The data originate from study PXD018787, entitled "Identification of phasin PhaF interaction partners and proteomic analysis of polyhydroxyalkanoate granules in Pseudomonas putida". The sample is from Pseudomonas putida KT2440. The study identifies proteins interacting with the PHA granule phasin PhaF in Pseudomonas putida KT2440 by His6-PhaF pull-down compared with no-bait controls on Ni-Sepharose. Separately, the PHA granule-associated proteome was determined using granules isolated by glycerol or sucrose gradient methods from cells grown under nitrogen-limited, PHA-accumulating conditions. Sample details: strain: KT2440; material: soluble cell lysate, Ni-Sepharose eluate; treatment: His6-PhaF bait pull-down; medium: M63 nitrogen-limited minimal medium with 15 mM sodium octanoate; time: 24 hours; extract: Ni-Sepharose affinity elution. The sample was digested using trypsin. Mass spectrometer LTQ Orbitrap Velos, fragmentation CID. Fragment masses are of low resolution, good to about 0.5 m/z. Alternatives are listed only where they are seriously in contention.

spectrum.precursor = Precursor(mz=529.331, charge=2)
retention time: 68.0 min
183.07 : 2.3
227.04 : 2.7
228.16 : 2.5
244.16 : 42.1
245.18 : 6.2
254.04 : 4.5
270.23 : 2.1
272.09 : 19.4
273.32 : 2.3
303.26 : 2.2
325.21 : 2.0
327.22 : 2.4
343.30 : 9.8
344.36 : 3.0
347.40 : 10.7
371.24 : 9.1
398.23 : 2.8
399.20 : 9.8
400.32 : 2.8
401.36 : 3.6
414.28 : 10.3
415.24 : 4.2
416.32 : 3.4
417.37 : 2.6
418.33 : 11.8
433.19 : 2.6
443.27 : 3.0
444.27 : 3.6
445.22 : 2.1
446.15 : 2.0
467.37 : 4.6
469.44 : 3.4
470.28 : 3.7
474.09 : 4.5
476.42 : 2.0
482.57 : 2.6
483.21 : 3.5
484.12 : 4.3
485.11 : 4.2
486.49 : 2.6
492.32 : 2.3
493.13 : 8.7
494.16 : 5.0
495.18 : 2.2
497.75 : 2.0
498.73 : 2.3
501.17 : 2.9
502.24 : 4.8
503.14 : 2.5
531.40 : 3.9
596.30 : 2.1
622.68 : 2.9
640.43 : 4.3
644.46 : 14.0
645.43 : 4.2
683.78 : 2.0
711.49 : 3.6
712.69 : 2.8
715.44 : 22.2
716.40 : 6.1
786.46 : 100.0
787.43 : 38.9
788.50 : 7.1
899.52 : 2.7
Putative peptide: [Carbamidomethyl]-TLAALLASLK (80%)
Neutral mass: 1056.647 Da
Marked peaks: [(786.46, "y8"), (244.16, "a2"), (787.43, "y8+i"), (715.44, "y7"), (272.09, "b2"), (644.46, "y6"), (418.33, "y4"), (347.40, "y3"), (414.28, "b4"), (343.30, "b3"), (716.40, "y7+i"), (640.43, "b6"), (645.43, "y6+i"), (531.40, "y5"), (711.49, "b7"), (899.52, "y9"), (325.21, "b3-H2O")]